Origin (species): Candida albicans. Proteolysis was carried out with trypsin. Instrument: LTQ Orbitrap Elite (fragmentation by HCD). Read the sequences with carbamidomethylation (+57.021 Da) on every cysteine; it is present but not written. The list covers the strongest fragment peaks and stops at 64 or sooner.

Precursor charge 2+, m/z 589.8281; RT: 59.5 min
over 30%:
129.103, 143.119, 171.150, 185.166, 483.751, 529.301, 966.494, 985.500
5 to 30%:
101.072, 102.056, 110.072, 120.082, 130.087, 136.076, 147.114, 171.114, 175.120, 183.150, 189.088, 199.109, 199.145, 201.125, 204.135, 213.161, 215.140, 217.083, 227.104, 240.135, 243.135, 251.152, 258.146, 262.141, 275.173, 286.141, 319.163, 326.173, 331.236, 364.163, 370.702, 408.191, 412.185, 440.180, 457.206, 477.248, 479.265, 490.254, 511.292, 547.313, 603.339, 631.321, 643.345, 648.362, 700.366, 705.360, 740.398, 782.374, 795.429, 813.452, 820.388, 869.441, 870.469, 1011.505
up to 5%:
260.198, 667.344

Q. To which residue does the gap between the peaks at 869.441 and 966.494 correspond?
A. The step is 97.053; proline (P) has residue mass 97.053 and matches it.

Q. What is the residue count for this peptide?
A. Residue count: 10.

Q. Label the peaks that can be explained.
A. y1 +K (147.114), y2 +D (262.141), y4 +LD (490.254), y5 +L (603.339), y6 +H (740.398), y6++ (370.702), y7 +E (869.441), y8 +P (966.494), y8++ (483.751), b2 +VI (213.161), y1-H2O (129.103), y1-NH3 (130.087), a2 (185.166), internal-PEH (364.163), internal-IPEH (477.248), internal-HLLD (479.265), internal-PEHLLD (705.360), imm. E (102.056), imm. H (110.072)

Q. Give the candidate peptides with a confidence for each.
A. VIPEHLLDDK
Posterior probability: 0.99
Not ruled out: -

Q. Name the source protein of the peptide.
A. S-adenosylmethionine synthase (SAM2, A0A1D8PF68), residues 220 to 229.